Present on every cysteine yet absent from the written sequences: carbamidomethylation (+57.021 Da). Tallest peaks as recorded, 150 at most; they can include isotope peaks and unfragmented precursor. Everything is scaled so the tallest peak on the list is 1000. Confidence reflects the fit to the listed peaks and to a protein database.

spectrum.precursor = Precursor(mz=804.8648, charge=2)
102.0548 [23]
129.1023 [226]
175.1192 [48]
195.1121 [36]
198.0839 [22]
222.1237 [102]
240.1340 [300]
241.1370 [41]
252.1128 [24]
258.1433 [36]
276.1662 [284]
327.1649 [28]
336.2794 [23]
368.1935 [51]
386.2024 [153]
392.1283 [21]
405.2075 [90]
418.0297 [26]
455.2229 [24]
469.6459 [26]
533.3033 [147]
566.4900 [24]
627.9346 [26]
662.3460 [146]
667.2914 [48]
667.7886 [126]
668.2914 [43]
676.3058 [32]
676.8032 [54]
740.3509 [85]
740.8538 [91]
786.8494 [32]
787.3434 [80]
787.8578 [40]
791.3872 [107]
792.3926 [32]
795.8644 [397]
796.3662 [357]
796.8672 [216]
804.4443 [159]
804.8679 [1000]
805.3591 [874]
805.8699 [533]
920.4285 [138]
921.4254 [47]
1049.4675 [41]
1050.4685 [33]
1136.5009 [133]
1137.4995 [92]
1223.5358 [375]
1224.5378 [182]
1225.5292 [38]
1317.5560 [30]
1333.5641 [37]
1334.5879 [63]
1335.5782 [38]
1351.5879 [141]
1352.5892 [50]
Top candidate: EKQSSEEEEKETR
Confidence in the match: very high
PTMs: none
Elemental formula: C63H105N19O30
Share of listed intensity explained: 67%
Bonds covered: 12 of 12
Source protein: Zinc transporter SLC39A7 (SLC39A7, Q92504)
Residues: 272-284
Precursor neutral mass: 1607.715 Da
Order taken from the database: none
Assigned peaks: 804.87 (prec++) | 795.86 (prec-H2O++) | 1223.54 (y10+) | 796.37 (prec-H2O++ M+1) | 240.13 (b2-H2O+) | 276.17 (y2+) | 796.87 (prec-H2O++ M+2) | 1224.54 (y10+ M+1) | 386.20 (b3+) | 533.30 (y4+) | 662.35 (y5+) | 1351.59 (y11+) | 920.43 (y7+) | 1136.50 (y9+) | 667.79 (y11-NH3++) | 791.39 (y6+) | 1137.50 (y9+ M+1) | 740.85 (y12++ M+1) | 405.21 (y3+) | 740.35 (y12++) | 368.19 (b3-H2O+) | 1352.59 (y11+ M+1) | 667.29 (b11++) | 175.12 (y1+) | 921.43 (y7+ M+1) | 668.29 (y11-NH3++ M+1) | 1049.47 (y8+) | 241.14 (b2-H2O+ M+1) | 1333.56 (b11+) | 258.14 (b2+) | 1050.47 (y8+ M+1) | 676.31 (y11++) | 792.39 (y6+ M+1) | 455.22 (b4-H2O+) | 102.05 (a1+)

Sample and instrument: The sample was obtained from Homo sapiens. The sample: material: cell line; strain: PEO4. Digestion: trypsin. How were the ions fragmented? By HCD.